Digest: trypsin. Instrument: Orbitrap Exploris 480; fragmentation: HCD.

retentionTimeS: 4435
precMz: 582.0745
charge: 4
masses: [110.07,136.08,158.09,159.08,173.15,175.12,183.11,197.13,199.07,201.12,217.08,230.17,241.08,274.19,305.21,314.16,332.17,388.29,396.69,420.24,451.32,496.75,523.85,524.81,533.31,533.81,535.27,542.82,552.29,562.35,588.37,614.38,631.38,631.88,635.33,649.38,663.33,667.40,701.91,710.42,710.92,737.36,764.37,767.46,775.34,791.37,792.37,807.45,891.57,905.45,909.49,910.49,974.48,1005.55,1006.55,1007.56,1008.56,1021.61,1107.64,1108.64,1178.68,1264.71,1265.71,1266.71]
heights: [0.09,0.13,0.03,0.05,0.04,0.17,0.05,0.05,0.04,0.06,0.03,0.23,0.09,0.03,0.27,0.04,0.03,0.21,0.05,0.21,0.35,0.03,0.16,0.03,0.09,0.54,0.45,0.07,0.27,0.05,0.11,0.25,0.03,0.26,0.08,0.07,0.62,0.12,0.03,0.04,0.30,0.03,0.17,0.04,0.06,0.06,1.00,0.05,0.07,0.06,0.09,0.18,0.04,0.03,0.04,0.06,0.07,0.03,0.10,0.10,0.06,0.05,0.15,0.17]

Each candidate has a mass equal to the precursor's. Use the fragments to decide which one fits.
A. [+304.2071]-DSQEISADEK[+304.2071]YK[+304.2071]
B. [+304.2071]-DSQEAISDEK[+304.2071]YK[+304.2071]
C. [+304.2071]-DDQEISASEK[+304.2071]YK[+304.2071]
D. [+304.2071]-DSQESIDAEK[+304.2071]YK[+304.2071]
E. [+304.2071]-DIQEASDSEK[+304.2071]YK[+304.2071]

Pick C, [+304.2071]-DDQEISASEK[+304.2071]YK[+304.2071].

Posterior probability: 0.99
Annotated peaks: y1 at 451.32, y2 at 614.38, y3++ at 523.85, y4++ at 588.37, y5++ at 631.88, y6++ at 667.40, y7++ at 710.92, y8++ at 767.46, b1 at 420.24, b2 at 535.27, b3 at 663.33, b4 at 792.37, b5 at 905.45, y7-H2O++ at 701.91, b4-NH3 at 775.34, b6-H2O at 974.48, a3 at 635.33, a4 at 764.37, internal-SA at 159.08, internal-IS-H2O at 183.11, internal-SE-H2O at 199.07, internal-IS at 201.12, internal-SE at 217.08, internal-EK[+304.2071] at 562.35, internal-SEK[+304.2071] at 649.38, imm(Y) at 136.08, intact tag at 305.21